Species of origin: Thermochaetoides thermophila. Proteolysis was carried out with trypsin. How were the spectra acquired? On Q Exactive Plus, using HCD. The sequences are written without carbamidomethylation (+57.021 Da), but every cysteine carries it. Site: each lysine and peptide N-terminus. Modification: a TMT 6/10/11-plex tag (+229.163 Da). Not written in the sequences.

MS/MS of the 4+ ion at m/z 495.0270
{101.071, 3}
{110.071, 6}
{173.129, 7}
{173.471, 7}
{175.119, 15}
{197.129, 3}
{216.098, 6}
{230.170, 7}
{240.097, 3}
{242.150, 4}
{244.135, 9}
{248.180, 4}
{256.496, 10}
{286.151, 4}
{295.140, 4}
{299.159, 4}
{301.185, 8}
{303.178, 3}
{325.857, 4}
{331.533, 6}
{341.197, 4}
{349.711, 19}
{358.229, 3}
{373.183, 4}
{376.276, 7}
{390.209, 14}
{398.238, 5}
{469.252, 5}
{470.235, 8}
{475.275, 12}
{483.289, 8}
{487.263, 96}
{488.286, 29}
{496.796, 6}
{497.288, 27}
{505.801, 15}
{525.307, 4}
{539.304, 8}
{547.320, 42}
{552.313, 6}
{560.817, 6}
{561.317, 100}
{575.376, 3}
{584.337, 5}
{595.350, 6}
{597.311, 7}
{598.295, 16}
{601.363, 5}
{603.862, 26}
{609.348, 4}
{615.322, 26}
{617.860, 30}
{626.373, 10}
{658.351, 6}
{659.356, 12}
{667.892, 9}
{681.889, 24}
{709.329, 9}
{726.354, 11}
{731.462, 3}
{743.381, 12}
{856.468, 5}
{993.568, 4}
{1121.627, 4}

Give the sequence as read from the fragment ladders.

In neutral form, the 4+ precursor at m/z 495.0270 has a mass of 1976.079 Da.

y series, read from the C-terminus, beginning at water plus a proton (19.018):
y1 175.119: +156.101 = R
y2 303.178: +128.059 = Q
y3 390.209: +87.031 = S
y4 487.263: +97.054 = P
y5 615.322: +128.059 = Q
y6 743.381: +128.059 = Q
y7 856.468: +113.087 = L/I
What remains between the final y ion and the whole peptide (MH+)? 1120.62 = unidentified residues

b-ion series, N-terminus onward, starting at 1.007 (a proton):
b1 358.229: +357.222 = Q with the terminal +229.16
b3 601.363: +243.134 = tentatively R + S, order unknown
b 993.568: +392.205 = unidentified residues
b 1121.627: +128.059 = Q

Result: Q[gap 243.134][gap 392.205]QLQQPSQR, incomplete where a mass is shown. I and L are not distinguished.

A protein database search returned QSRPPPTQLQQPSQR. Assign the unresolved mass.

243.134 Da is SR, whose residues add up to 243.133.
392.205 Da is PPPT, whose residues add up to 392.206.
Its calculated mass is 1976.075 Da, and the precursor gives 1976.079.

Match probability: 99%
Labelled peaks: 175.119: y1; 303.178: y2; 390.209: y3; 487.263: y4; 244.135: y4++; 615.322: y5; 743.381: y6; 856.468: y7; 358.229: b1; 601.363: b3; 301.185: b3++; 349.711: b4++; 398.238: b5++; 993.568: b7; 497.288: b7++; 1121.627: b8; 561.317: b8++; 617.860: b9++; 681.889: b10++; 286.151: y2-NH3; 373.183: y3-NH3; 469.252: y4-H2O; 470.235: y4-NH3; 597.311: y5-H2O; 598.295: y5-NH3; 299.159: y5-H2O++; 726.354: y6-NH3; 584.337: b3-NH3; 341.197: b4-NH3++; 488.286: b7-H2O++; 552.313: b8-H2O++; 609.348: b9-NH3++; 216.098: internal SQ; 242.150: internal QL; 101.071: imm. Q; 230.170: tag ion